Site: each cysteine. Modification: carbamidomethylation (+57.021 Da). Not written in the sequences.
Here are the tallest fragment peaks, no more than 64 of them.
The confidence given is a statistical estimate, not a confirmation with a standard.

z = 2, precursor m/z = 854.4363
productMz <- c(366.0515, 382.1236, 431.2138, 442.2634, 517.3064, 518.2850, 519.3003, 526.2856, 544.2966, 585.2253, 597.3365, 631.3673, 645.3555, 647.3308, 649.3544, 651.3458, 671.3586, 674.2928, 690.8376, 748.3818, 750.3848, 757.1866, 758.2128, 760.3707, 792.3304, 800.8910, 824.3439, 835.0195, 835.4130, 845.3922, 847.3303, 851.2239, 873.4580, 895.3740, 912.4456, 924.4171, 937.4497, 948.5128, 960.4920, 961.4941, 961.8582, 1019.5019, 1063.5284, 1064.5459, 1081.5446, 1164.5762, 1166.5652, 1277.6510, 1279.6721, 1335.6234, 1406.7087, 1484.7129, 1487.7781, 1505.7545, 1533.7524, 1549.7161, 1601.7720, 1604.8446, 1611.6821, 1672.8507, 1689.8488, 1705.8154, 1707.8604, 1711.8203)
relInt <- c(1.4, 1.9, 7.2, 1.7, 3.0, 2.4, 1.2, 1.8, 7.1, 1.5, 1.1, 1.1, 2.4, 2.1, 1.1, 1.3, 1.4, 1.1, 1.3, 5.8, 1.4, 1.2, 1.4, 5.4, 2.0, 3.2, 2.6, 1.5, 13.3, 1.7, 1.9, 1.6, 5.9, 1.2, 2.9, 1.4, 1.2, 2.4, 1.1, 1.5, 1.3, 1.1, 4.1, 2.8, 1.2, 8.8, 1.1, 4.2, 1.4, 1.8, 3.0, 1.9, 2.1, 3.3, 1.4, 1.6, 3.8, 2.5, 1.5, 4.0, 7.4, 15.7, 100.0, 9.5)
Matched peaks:
* 518.2850 = y3
* 647.3308 = y4
* 748.3818 = y5
* 835.4130 = y6
* 948.5128 = y7
* 1063.5284 = y8
* 1164.5762 = y9
* 1277.6510 = y10
* 1406.7087 = y11
* 1505.7545 = y12
* 431.2138 = b4
* 544.2966 = b5
* 645.3555 = b6
* 760.3707 = b7
* 873.4580 = b8
* 960.4920 = b9
* 1533.7524 = b13
* 1487.7781 = y12-H2O
* 526.2856 = b5-H2O
* 1707.8604 = parent
Proposed peptide: TTVEITDISTEEK[hydroxyisobutyryl]R (prob. 0.90)
Elemental formula: C71H122N18O30
Error: +0.4 ppm
Protein: Interferon-induced very large GTPase 1 (Gvin1, Q80SU7)
Location: 761-774
Residues the ladder does not order: E12-K13

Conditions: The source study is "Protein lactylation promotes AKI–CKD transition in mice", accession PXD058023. Material from Mus musculus was analysed. Recorded for this sample: material: kidney. Protease: trypsin. Instrument: timsTOF Pro. The peak lists were processed by MaxQuant, which moves fragments of known charge to their 1+ m/z.